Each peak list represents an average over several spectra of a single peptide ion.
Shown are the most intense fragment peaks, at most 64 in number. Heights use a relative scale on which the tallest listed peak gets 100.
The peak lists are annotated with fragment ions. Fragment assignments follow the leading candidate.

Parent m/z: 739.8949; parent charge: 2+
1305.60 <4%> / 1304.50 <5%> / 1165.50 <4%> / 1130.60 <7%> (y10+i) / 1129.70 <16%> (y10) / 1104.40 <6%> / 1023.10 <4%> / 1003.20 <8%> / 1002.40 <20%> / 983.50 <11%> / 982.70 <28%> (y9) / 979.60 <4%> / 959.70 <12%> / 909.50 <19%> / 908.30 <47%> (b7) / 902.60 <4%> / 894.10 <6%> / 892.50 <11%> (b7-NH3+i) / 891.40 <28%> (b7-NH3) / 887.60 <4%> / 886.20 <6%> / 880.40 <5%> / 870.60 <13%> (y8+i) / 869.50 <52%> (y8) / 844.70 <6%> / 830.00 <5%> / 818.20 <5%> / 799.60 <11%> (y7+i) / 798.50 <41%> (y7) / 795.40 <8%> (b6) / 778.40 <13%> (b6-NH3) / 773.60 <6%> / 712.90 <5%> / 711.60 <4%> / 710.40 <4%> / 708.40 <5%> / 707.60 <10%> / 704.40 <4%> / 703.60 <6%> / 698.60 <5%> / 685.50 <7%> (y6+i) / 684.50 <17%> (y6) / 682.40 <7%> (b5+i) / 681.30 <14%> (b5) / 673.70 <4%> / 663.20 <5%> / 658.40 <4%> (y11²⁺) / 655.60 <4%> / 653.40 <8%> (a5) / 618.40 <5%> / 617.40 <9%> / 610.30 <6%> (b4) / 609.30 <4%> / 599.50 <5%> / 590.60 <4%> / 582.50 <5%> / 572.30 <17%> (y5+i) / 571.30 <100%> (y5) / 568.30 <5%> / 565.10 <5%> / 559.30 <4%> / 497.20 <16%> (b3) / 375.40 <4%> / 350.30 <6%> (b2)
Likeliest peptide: YWM(ox)IANIPVSLR
Probability: 99%
Modifications: oxidation on M3
Share of listed intensity explained: 66%
Bonds covered: 7 of 11
From protein: Adenine permease AdeP (adeP, P31466)
Residues: 134-145
Stretches of unproven order: P8-R12

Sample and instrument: Sample origin: Escherichia coli. The spectra were recorded with CID fragmentation. MS2 resolution: low (0.5 m/z tolerance).